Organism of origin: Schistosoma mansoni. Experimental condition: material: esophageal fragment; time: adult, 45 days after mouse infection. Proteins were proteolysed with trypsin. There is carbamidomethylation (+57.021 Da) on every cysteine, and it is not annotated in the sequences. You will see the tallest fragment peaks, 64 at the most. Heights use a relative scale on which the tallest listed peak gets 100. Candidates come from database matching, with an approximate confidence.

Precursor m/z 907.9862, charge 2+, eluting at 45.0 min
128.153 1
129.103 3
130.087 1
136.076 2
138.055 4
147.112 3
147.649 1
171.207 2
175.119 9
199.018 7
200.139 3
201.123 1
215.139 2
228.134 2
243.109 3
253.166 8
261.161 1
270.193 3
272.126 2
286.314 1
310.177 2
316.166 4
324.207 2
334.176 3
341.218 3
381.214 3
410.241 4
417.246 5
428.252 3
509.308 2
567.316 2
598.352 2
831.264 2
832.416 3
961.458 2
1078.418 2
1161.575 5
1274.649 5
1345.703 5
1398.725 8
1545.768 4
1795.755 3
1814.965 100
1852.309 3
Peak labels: 175.119: y1 +R | 417.246: y3 +LE | 832.416: y7 | 961.458: y8 +E | 1161.575: y10 +SI | 1274.649: y11 +L | 1345.703: y12 +A | 1545.768: y14 +AE | 270.193: b2 +LR | 1398.725: b13 | 253.166: b2-NH3 | 324.207: b3-NH3 | 1814.965: precursor | 272.126: internal AEA
Top candidate: LRAEALSIETNAELER
How sure: secure
Close rivals: none
Chemical formula: C76H131N23O28
Calculated monoisotopic mass: 1813.9534 Da
Backbone bonds with an ion: 8 of 15